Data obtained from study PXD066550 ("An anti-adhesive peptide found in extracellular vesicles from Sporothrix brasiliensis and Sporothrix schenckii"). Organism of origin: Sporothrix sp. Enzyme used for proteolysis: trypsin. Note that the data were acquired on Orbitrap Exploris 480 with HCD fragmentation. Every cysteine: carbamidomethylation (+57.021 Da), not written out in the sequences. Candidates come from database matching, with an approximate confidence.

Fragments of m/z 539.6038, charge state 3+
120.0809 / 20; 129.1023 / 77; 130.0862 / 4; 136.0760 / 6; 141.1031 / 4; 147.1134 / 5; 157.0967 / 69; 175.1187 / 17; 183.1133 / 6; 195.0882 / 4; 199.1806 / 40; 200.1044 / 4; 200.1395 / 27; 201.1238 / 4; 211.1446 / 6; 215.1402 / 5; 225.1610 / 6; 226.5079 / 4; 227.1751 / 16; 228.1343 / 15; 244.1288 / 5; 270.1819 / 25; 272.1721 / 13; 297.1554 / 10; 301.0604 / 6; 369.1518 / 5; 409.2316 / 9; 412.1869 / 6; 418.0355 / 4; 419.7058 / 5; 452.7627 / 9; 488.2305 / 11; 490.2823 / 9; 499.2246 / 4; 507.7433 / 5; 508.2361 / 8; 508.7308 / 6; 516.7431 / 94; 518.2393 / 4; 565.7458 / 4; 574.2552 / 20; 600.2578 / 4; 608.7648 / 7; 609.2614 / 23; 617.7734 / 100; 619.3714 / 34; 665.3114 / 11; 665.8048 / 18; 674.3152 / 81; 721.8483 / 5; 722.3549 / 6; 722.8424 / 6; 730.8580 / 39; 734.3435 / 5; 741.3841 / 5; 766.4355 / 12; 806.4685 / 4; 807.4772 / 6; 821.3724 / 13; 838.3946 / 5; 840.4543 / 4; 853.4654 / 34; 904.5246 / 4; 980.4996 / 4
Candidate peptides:
  [+43.0058]-LLLSDGHSCYRPR	90%
Mods: carbamylation on the N-terminus; Molecular formula: C68H109N23O21S; Calculated mass: 1615.7889 Da; Explained intensity: 72%; Backbone bonds with an ion: 9 of 12; Protein match: 40S ribosomal protein S6 (RPS6, A0ABP0DJ54); Observed mass: 1615.790 Da; Residues the ladder does not order: S8-R11
Peaks accounted for:
ion	m/z
a1	129.1023
Y immonium	136.0760
b1	157.0967
y1	175.1187
internal LS-H2O	183.1133
internal GH	195.0882
internal LL-CO	199.1806
internal LS	201.1238
internal LL	227.1751
b2	270.1819
y2	272.1721
y10+++	412.1869
y6++	419.7058
y7++	488.2305
y8-H2O++	507.7433
y8-NH3++	508.2361
y8++	516.7431
y9-NH3++	565.7458
y9++	574.2552
y10-H2O++	608.7648
y10-NH3++	609.2614
y10++	617.7734
y11-H2O++	665.3114
y11-NH3++	665.8048
y11++	674.3152
b12++	721.8483
y12-NH3++	722.3549
y12++	730.8580
y5-NH3	734.3435
y6-NH3	821.3724
y6	838.3946